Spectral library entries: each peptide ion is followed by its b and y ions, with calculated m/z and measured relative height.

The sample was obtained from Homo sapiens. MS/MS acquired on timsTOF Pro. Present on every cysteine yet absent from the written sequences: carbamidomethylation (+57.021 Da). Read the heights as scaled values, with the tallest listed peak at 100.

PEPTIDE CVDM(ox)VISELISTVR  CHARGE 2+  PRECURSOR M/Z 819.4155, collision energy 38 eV
260.106 48 b2
274.187 20 y2
375.133 96 b3
375.235 23 y3
462.267 56 y4
522.169 93 b4
575.351 55 y5
621.237 61 b5
688.435 90 y6
734.321 54 b6
817.478 48 y7
821.353 46 b7
904.510 100 y8
950.396 31 b8
1017.594 73 y9
1116.662 54 y10
1176.564 26 b10
1263.698 26 y11
1378.725 7 y12
1477.793 20 y13

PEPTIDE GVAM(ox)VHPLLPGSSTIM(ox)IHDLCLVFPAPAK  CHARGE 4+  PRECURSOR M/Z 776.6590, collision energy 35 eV
315.203 64 y3
375.170 55 b4
386.240 100 y4
411.221 66 b8 2+
483.293 75 y5
516.289 81 b10 2+
611.297 41 b6
630.361 42 y6
684.361 67 y12 2+
729.429 70 y7
740.903 60 y13 2+
814.420 55 y14 2+
821.434 41 b8
842.513 30 y8
870.962 48 y15 2+
921.486 29 y16 2+
934.518 40 b9
965.002 64 y17 2+
1008.518 70 y18 2+
1037.029 58 y19 2+
1051.542 53 b20 2+
1085.555 49 y20 2+
1088.592 41 b11
1115.628 35 y10
1131.558 79 b21 2+

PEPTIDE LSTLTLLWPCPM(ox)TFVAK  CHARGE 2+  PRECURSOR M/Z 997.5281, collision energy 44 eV
302.171 87 b3
415.255 55 b4
516.303 41 b5
565.334 68 y5
629.387 78 b6
742.471 78 b7
809.423 86 y7
928.550 46 b8
1025.603 67 b9
1066.506 100 y9
1185.634 28 b10
1252.585 73 y10
1365.669 85 y11

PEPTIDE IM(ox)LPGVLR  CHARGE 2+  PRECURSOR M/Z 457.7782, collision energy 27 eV
261.127 10 b2
374.211 21 b3
444.293 16 y4
541.346 100 y5
654.430 57 y6
801.465 14 y7